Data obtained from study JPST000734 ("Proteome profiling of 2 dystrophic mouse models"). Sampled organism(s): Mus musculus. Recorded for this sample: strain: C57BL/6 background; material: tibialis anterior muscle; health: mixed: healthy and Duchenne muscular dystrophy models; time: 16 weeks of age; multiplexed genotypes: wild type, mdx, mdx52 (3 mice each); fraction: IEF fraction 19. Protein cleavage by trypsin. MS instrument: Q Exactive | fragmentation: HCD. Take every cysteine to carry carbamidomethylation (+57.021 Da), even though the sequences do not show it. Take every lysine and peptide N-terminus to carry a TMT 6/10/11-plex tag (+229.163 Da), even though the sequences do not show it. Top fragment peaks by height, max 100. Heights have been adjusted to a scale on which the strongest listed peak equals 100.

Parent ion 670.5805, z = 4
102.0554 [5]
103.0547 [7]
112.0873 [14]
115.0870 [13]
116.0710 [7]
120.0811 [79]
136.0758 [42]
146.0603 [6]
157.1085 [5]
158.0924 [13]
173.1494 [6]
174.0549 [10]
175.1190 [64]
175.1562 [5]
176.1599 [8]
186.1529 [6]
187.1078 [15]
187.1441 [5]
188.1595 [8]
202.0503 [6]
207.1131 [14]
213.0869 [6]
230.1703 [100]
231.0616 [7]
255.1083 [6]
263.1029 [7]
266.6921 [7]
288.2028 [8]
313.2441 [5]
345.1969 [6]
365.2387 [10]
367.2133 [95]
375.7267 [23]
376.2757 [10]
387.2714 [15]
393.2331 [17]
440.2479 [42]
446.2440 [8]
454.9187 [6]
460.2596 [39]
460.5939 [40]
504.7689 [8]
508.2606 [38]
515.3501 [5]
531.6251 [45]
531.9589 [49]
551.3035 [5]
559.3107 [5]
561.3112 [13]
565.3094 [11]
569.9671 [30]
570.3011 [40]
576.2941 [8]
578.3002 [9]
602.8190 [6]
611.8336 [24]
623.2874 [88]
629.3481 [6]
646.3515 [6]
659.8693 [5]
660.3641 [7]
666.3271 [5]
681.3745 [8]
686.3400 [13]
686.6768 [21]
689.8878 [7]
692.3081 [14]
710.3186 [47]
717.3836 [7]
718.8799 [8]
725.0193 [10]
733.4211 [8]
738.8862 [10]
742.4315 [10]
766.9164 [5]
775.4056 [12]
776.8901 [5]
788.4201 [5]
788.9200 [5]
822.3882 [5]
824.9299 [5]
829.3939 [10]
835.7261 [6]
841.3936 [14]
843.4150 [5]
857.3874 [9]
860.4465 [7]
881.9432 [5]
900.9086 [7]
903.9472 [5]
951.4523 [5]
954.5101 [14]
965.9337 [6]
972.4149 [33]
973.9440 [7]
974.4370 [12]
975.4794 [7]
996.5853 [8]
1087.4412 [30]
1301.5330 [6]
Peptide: YDDSFDDVDRTLEEW[+31.9898]KR [0.90]
Modifications: dioxidation on W15
Chemical formula: C111[13C]8H177N27[15N]2O41
Mass error: +2.4 ppm
Backbone bonds with an ion: 15 of 16
Protein: Mitogen-activated protein kinase 12 (Mapk12, O08911)
Position in protein: 326-342
Species: Mus musculus
Peak labels: imm. E at 102.0554, imm. R-NH3 at 112.0873, imm. F at 120.0811, imm. Y at 136.0758, y1-H2O at 157.1085, y1-NH3 at 158.0924, y1 at 175.1190, whole tag at 230.1703, internal-DD at 231.0616, internal-FD at 263.1029, y2^2 at 266.6921, a1 at 365.2387, y3-NH3^2 at 367.2133, y3^2 at 375.7267, b1 at 393.2331, y4^2 at 440.2479, y8^3 at 460.2596, y8^3 iso1 at 460.5939, y5^2 at 504.7689, b2 at 508.2606, y2-NH3 at 515.3501, y10^3 at 531.6251, y10^3 iso1 at 531.9589, y6^2 at 561.3112, y11^3 at 569.9671, y11^3 iso1 at 570.3011, y7^2 at 611.8336, b3 at 623.2874, precursor-NH3^4 at 666.3271, y8-NH3^2 at 681.3745, y14^3 at 686.3400, y14^3 iso1 at 686.6768, y8^2 at 689.8878, b4-H2O at 692.3081, b4 at 710.3186, y3-NH3 at 733.4211, y9-NH3^2 at 738.8862, y10-NH3^2 at 788.4201, y10-NH3^2 iso1 at 788.9200, a5 at 829.3939, b16^3 at 835.7261, b5 at 857.3874, b13^2 at 900.9086, b6 at 972.4149, b7 at 1087.4412, b9 at 1301.5330